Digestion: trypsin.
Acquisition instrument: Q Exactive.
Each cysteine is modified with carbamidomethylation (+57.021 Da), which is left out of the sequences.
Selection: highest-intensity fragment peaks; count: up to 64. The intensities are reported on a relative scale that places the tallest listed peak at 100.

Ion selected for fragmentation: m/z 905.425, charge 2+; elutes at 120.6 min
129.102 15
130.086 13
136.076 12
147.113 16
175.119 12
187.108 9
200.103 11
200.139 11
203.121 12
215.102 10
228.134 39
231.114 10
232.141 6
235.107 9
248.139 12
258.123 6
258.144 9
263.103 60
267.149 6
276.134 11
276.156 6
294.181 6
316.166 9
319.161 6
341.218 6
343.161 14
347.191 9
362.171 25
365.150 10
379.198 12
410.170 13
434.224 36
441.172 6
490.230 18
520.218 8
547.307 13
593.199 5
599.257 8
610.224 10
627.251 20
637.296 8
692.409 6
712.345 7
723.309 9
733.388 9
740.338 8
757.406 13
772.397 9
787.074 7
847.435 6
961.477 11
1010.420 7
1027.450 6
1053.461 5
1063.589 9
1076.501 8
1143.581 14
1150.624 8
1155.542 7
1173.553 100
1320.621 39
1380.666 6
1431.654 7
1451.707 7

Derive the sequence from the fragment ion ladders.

Given a precursor m/z of 905.425 and a charge of 2+, the neutral mass equals 1808.835 Da.

Stepping through the y ions from the C-terminus, beginning from water plus a proton (19.018):
y1 147.113: +128.095 = K
y2 276.156: +129.043 = E
y3 347.191: +71.035 = A
y4 434.224: +87.033 = S
y5 547.307: +113.083 = L/I
y6 733.388: +186.081 = W
y7 847.435: +114.047 = N
y8 961.477: +114.042 = N
y9 1076.501: +115.024 = D
y10 1173.553: +97.052 = P
y11 1320.621: +147.068 = F
End of the y ladder to MH+: 489.22 = residues left unassigned

Series: b; read from: N-terminus; start: a proton (1.007):
b2 263.103: +262.096 = a gap that could be D + F, or M + M
b3 362.171: +99.068 = V
b4 490.230: +128.059 = Q
b5 637.296: +147.066 = F

Reading, N- to C-terminus: (262.096 Da)VQFPDNNWLSAEK (unresolved stretches are given as masses). L = Leu or Ile.

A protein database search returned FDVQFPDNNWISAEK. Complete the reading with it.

FD weighs 262.095, for the gap of 262.096.
Whole peptide: calculated 1808.837 Da, measured 1808.835.

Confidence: 0.99
Identified fragments:
ion	m/z
y1	147.113
y2	276.156
y3	347.191
y4	434.224
y5	547.307
y6	733.388
y7	847.435
y8	961.477
y9	1076.501
y10	1173.553
y11	1320.621
b2	263.103
b3	362.171
b4	490.230
b5	637.296
y1-H2O	129.102
y1-NH3	130.086
y2-H2O	258.144
y10-H2O	1155.542
y12-NH3	1431.654
a2	235.107
int(DV-CO)	187.108
int(VQ-CO)	200.139
int(DV)	215.102
int(VQ)	228.134
int(QF-CO)	248.139
int(QF)	276.134
int(DVQ)	343.161
int(PDNN)	441.172
int(PDNNW)	627.251
int(PDNNWI)	740.338